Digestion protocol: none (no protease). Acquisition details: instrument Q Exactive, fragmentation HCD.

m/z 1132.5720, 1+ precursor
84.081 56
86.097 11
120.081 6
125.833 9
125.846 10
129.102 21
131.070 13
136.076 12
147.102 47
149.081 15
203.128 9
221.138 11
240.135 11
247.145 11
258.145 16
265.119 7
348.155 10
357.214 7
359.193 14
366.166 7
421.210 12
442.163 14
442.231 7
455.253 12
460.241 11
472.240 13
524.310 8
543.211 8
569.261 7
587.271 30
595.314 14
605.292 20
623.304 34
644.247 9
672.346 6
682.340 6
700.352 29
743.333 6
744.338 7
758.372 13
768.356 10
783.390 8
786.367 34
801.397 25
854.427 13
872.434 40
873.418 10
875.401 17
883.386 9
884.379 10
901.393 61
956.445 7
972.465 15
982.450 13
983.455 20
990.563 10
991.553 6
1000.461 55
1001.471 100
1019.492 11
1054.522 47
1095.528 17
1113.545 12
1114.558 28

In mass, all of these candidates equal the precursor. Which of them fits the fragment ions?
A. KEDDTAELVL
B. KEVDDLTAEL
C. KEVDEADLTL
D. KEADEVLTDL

Select B (KEVDDLTAEL). Matched b and y fragment ions: 2 for A, 8 for B, 4 for C and 2 for D.

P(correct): 99%
Peak identities: 258.145: b2, 357.214: b3, 472.240: b4, 587.271: b5, 700.352: b6, 801.397: b7, 872.434: b8, 1001.471: b9, 569.261: b5-H2O, 682.340: b6-H2O, 783.390: b7-H2O, 854.427: b8-H2O, 1114.558: precursor-H2O, 84.081: imm K-NH3, 86.097: imm L/I
Likely co-fragmented peptide: KETTYYDVL, 1+, precursor 1131.56. Ions: 359.193: b3, 460.241: b4, 623.304: b5, 786.367: b6, 901.393: b7, 1000.461: b8